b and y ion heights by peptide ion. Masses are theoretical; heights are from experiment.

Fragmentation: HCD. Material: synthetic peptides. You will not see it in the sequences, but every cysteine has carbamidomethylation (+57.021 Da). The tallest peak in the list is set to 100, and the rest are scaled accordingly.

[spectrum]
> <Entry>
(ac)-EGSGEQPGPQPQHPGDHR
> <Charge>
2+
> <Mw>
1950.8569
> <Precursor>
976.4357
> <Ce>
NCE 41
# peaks
• 175.119(24.0) = y1
• 229.082(9.0) = b2
• 312.178(100.0) = y2
• 316.114(8.0) = b3
• 373.135(5.0) = b4
• 427.205(1.0) = y3
• 502.178(3.0) = b5
• 581.279(30.0) = y5
• 613.295(2.0) = y11 2+
• 661.821(2.0) = y12 2+
• 718.338(9.0) = y6
• 846.397(1.0) = y7
• 943.449(20.0) = y8
• 1168.561(3.0) = y10
• 1225.582(3.0) = y11
• 1322.635(10.0) = y12

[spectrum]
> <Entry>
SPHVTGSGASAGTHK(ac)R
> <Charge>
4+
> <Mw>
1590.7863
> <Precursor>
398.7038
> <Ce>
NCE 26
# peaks
• 175.119(5.0) = y1
• 185.092(5.0) = b2
• 241.645(11.0) = y3 2+
• 261.637(5.0) = b5 2+
• 266.812(4.0) = y7 3+
• 290.148(2.0) = b6 2+
• 292.169(4.0) = y4 2+
• 320.680(32.0) = y5 2+
• 322.151(10.0) = b3
• 333.664(1.0) = b7 2+
• 338.509(2.0) = y10 3+
• 345.224(11.0) = y2
• 356.198(37.0) = y6 2+
• 399.714(100.0) = y7 2+
• 421.219(8.0) = b4
• 435.233(33.0) = y8 2+
• 463.744(46.0) = y9 2+
• 482.283(19.0) = y3
• 502.259(2.0) = y15 3+
• 507.260(10.0) = y10 2+
• 522.267(3.0) = b5
• 535.771(8.0) = y11 2+
• 579.289(10.0) = b6
• 583.331(7.0) = y4
• 586.294(2.0) = y12 2+
• 640.353(32.0) = y5
• 666.321(2.0) = b7
• 711.390(13.0) = y6
• 723.342(13.0) = b8
• 794.379(2.0) = b9
• 798.422(8.0) = y7

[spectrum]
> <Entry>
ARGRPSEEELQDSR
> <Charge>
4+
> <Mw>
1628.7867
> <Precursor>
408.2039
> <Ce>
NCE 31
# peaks
• 175.119(7.0) = y1
• 262.151(43.0) = y2
• 313.180(1.0) = b6 2+
• 377.178(27.0) = y3
• 377.701(10.0) = b7 2+
• 442.223(40.0) = b8 2+
• 505.237(18.0) = y4
• 506.744(100.0) = b9 2+
• 563.286(14.0) = b10 2+
• 618.321(1.0) = y5

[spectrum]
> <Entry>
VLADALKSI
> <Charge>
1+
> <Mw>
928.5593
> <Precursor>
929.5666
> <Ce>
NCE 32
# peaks
• 213.160(42.0) = b2
• 284.197(23.0) = b3
• 347.229(69.0) = y3
• 399.224(69.0) = b4
• 460.313(17.0) = y4
• 470.261(100.0) = b5
• 531.350(15.0) = y5
• 583.345(27.0) = b6
• 646.377(7.0) = y6
• 711.440(13.0) = b7
• 717.414(7.0) = y7
• 798.472(43.0) = b8